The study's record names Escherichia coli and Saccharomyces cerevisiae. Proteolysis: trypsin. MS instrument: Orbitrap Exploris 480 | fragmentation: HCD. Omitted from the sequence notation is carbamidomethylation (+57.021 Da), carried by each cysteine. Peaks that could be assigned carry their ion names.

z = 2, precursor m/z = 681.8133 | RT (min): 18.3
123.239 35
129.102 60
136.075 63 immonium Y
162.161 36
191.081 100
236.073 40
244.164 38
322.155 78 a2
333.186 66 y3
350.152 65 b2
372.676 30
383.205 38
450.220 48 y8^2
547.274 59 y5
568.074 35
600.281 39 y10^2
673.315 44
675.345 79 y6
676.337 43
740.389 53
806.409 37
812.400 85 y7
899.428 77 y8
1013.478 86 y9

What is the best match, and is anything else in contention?
YWNSHQVDSAR
ID confidence: 99%

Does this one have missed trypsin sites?
No missed sites.

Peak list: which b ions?
b2.